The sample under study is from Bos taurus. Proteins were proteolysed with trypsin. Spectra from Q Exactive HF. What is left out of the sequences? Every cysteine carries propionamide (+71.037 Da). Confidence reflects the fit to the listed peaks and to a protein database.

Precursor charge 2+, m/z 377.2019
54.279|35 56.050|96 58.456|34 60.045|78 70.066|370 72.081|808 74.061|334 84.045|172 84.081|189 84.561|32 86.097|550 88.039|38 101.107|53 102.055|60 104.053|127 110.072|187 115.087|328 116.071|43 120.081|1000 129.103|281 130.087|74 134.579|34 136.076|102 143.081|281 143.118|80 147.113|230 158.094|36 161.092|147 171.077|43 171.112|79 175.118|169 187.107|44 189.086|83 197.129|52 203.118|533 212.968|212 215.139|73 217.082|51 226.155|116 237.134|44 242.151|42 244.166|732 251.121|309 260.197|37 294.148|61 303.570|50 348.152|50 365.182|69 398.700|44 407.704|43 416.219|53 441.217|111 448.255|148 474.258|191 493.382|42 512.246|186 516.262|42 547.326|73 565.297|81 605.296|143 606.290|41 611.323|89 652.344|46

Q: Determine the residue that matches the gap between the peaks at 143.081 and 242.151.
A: The gap comes to 99.070. The residue that fits is valine (V), residue mass 99.068.

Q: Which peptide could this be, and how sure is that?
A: AAVAFM(+15.99)K
Probability: 0.99

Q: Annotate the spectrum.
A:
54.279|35 [unassigned] 56.050|96 [unassigned] 58.456|34 [unassigned] 60.045|78 [unassigned] 70.066|370 [unassigned] 72.081|808 [immonium V] 74.061|334 [unassigned] 84.045|172 [unassigned] 84.081|189 [immonium K-NH3] 84.561|32 [unassigned] 86.097|550 [unassigned] 88.039|38 [unassigned] 101.107|53 [immonium K] 102.055|60 [unassigned] 104.053|127 [immonium M] 110.072|187 [unassigned] 115.087|328 [a2] 116.071|43 [unassigned] 120.081|1000 [immonium F] 129.103|281 [y1-H2O] 130.087|74 [y1-NH3] 134.579|34 [unassigned] 136.076|102 [unassigned] 143.081|281 [b2] 143.118|80 [unassigned] 147.113|230 [y1] 158.094|36 [unassigned] 161.092|147 [unassigned] 171.077|43 [unassigned] 171.112|79 [unassigned] 175.118|169 [unassigned] 187.107|44 [unassigned] 189.086|83 [unassigned] 197.129|52 [unassigned] 203.118|533 [unassigned] 212.968|212 [unassigned] 215.139|73 [unassigned] 217.082|51 [unassigned] 226.155|116 [unassigned] 237.134|44 [unassigned] 242.151|42 [b3] 244.166|732 [unassigned] 251.121|309 [unassigned] 260.197|37 [unassigned] 294.148|61 [y2] 303.570|50 [unassigned] 348.152|50 [unassigned] 365.182|69 [unassigned] 398.700|44 [unassigned] 407.704|43 [unassigned] 416.219|53 [unassigned] 441.217|111 [y3] 448.255|148 [y4-CH4SO] 474.258|191 [unassigned] 493.382|42 [unassigned] 512.246|186 [unassigned] 516.262|42 [unassigned] 547.326|73 [y5-CH4SO] 565.297|81 [unassigned] 605.296|143 [unassigned] 606.290|41 [unassigned] 611.323|89 [y5] 652.344|46 [unassigned]

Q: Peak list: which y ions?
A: y1, y2, y3 and y5.